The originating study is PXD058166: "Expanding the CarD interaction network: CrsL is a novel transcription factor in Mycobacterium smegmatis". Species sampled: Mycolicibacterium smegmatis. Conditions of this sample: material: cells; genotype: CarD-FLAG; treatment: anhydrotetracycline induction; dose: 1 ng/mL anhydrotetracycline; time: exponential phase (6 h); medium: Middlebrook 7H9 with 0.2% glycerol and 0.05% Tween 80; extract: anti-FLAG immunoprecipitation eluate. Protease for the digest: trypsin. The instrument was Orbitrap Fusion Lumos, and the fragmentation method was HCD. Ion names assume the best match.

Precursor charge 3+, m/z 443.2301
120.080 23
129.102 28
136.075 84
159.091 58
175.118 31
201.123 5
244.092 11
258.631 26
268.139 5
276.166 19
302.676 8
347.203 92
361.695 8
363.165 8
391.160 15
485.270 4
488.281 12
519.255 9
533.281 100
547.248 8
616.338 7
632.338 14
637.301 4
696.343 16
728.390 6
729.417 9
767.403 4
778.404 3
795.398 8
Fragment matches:
175.118 y1+ +R
276.166 y2+ +T
347.203 y3+ +A
533.281 y4+ +W
696.343 y5+ +Y
485.270 b5+
632.338 b6+ +F
795.398 b7+ +Y
258.631 y4-NH3++
767.403 a7+
244.092 internal DAG
391.160 internal DAGF
120.080 immonium F
136.075 immonium Y
159.091 immonium W
Peptide: LKDAGFYWATR
Match probability: 0.99
Modified residues: none; Formula: C63H90N16O16; Monoisotopic mass: 1326.6721 Da; Precursor mass error: -2.7 ppm; Intensity explained: 81%; Backbone bonds with an ion: 6 of 10; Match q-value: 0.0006; Taxon: Mycolicibacterium smegmatis; Measured neutral mass: 1326.668 Da; Residues whose order the peaks leave open: L1-G5